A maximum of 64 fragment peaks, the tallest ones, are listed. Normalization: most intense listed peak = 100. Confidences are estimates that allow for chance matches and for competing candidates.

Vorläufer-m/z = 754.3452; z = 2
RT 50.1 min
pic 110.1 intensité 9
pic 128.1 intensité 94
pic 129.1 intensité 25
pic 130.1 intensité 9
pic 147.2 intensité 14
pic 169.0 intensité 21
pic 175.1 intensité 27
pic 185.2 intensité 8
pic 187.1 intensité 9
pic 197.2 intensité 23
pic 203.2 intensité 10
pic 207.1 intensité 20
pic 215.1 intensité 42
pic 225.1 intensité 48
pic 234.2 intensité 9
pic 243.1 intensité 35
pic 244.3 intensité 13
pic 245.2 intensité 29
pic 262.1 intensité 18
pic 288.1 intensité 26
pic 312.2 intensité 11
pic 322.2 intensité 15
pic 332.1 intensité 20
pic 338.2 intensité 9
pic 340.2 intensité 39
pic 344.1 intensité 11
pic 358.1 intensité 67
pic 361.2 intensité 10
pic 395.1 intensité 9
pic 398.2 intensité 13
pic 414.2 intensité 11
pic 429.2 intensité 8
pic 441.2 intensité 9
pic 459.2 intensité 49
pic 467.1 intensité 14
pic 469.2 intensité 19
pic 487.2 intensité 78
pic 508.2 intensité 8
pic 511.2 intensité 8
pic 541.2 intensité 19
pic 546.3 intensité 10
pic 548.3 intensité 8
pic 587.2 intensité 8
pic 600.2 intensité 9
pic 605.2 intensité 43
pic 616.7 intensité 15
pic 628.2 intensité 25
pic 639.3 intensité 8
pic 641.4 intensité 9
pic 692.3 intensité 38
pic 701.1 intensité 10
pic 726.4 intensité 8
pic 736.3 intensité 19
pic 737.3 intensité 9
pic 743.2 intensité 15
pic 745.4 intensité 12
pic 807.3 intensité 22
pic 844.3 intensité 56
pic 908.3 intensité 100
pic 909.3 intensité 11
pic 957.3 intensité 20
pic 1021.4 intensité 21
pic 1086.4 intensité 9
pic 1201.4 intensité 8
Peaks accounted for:
y1 147.2
y2 262.1
y3 361.2
y4 508.2
y5 605.2
y6 692.3
y7 807.3
y8 908.3
y9 1021.4
y9^2 511.2
b2 243.1
b3 358.1
b4 487.2
b5 600.2
y3-17 344.1
y5-18 587.2
b2-18 225.1
b3-18 340.2
b4-18 469.2
a1 128.1
a2 215.1
a4 459.2
precursor-18^2 745.4
y8 iso1 909.3
Peptide matches:
* [Acetyl]-LSDEITDSPM[Oxidation]VDK, 0.90
Precursor error: -0.1 ppm; Matched intensity: 57%; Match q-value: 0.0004; Measured neutral mass: 1506.676 Da; Residues whose order the peaks leave open: L1-S2

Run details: Sample origin: Salmonella phage SPN3US. Sample details: material: cells; medium: M9CA medium with glucose. Digestion of the proteins employed trypsin. The instrument in this experiment was Orbitrap Fusion Lumos. Fragment tolerance: 0.5 m/z.